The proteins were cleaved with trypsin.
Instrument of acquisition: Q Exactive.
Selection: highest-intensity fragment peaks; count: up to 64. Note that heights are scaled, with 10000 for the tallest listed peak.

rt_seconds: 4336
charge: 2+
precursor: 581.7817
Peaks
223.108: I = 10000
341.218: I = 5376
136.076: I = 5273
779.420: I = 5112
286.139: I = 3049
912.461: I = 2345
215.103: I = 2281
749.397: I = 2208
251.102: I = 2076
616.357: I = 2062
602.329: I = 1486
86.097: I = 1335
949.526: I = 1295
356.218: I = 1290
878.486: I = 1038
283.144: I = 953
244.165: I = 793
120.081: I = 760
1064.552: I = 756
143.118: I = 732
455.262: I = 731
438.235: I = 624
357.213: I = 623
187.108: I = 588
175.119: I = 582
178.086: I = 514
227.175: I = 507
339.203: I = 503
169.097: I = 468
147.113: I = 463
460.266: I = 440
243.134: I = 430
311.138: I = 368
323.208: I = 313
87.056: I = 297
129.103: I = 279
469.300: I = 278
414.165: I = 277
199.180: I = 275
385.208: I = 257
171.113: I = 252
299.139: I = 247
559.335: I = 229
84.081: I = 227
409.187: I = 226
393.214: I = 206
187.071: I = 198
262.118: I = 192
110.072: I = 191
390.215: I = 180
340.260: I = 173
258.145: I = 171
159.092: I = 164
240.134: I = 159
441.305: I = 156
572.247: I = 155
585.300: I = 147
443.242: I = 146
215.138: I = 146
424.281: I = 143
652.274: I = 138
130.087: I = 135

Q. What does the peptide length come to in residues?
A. Number of residues: 9.

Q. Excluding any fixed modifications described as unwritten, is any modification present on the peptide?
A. Nope.

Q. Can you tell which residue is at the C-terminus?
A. Lysine (K)

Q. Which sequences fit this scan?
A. SYYFFNPPK
Certainty: secure
Not ruled out: -

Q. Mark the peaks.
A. imm. K-NH3 = 84.08, imm. N = 87.06, imm. F = 120.08, y1-H2O+ = 129.10, y1-NH3+ = 130.09, imm. Y = 136.08, y1+ = 147.11, a2+ = 223.11, y2+ = 244.17, b2+ = 251.10, internal FN = 262.12, internal YF-CO = 283.14, internal YF = 311.14, y3-H2O+ = 323.21, y3+ = 341.22, internal FFN = 409.19, b3+ = 414.17, y4-NH3+ = 438.24, y4+ = 455.26, internal YFFN = 572.25, y5-NH3+ = 585.30, y5+ = 602.33, y6+ = 749.40, y7+ = 912.46

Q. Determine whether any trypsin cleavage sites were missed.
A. Missed sites: 0.

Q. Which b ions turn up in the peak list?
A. b2 and b3.